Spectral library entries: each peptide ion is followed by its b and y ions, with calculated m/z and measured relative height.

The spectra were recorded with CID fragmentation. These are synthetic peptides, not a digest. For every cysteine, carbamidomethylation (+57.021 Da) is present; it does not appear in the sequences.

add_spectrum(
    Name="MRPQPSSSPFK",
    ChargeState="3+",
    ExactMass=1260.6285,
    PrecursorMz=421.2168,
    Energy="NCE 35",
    m_z=[257.134,283.153,288.149,305.660,326.669,349.176,375.195,391.234,392.692,478.266,484.735,487.751,513.260,558.269,565.298,652.330,749.383],
    ab=[26,7,26,22,19,96,100,15,11,26,4,44,89,7,81,15,33],
    label=["b4++","y5++","b2+","b5++","y6++","b6++","y7++","y3+","b7++","y4+","b9++","y9++","b4+","b10++","y5+","y6+","y7+"]
)

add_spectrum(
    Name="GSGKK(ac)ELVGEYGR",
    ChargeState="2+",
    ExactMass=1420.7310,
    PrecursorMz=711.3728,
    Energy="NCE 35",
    m_z=[232.140,330.177,371.708,395.204,500.283,524.246,546.788,581.268,610.835,629.325,639.346,680.336,682.862,742.409,793.420,841.478,898.499,922.463,1027.542,1092.568,1190.605,1220.663,1247.627],
    ab=[4,4,1,26,22,8,1,100,21,16,27,48,8,17,38,50,5,72,19,70,6,1,3],
    label=["y2+","b4+","b7++","y3+","b5+","y4+","y9++","y5+","y10++","b6+","y11++","y6+","y12++","b7+","y7+","b8+","b9+","y8+","b10+","y9+","b11+","y10+","b12+"]
)

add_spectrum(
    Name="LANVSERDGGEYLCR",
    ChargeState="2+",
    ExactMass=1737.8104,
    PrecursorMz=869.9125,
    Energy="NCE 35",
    m_z=[299.171,335.150,398.240,448.234,563.259,611.297,627.780,646.299,671.296,702.841,720.830,740.340,770.416,777.852,782.857,797.361,813.370,854.383,885.442,942.464,969.409,999.485,1125.511,1128.528,1291.591,1404.675,1564.706],
    ab=[3,2,1,3,25,28,2,3,3,2,6,4,13,4,5,7,10,100,75,2,16,4,2,33,9,10,8],
    label=["b3+","y2+","b4+","y3+","y9++","y4+","y10++","b12++","y11++","b13++","y12++","y5+","b7+","y13++","b14++","y6+","y14++","y7+","b8+","b9+","y8+","b10+","y9+","b11+","b12+","b13+","b14+"]
)

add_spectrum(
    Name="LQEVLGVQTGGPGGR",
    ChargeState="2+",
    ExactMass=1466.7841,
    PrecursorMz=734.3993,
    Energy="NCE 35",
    m_z=[232.140,242.150,371.193,386.215,443.236,470.261,500.258,583.345,601.305,613.828,640.366,677.857,729.364,739.435,828.432,867.493,885.454,968.541,998.538,1025.563,1082.584,1097.606,1226.649,1236.658,1293.680],
    ab=[1,8,11,13,15,20,31,30,36,9,9,3,11,6,18,22,100,16,49,12,11,16,21,3,3],
    label=["y2+","b2+","b3+","y4+","y5+","b4+","y6+","b5+","y7+","y13++","b6+","y14++","y8+","b7+","y9+","b8+","y10+","b9+","y11+","b10+","b11+","y12+","y13+","b13+","b14+"]
)

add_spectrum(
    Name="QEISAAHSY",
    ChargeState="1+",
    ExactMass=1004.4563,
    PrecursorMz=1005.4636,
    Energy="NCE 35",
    m_z=[371.193,406.172,477.209,529.262,548.246,600.299,635.278,737.358,748.362,824.390,877.405],
    ab=[2,83,23,1,20,14,46,100,57,91,4],
    label=["b3+","y3+","y4+","b5+","y5+","b6+","y6+","b7+","y7+","b8+","y8+"]
)

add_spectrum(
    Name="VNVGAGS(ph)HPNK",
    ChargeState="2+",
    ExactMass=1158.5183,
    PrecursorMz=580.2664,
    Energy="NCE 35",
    m_z=[214.119,261.156,313.187,331.637,358.208,370.208,424.177,441.246,450.192,473.711,495.267,498.267,507.214,530.732,662.266,665.265,719.287,790.324,802.324,847.346,899.377,946.414,1013.420],
    ab=[55,2,33,7,42,10,27,18,3,95,55,8,3,9,11,4,36,22,24,100,2,28,4],
    label=["b2+","y2+","b3+","y5++","y3+","b4+","y8++","b5+","b9++","y9++","y4+","b6+","b10++","y10++","y5+","b7+","y6+","y7+","b8+","y8+","b9+","y9+","b10+"]
)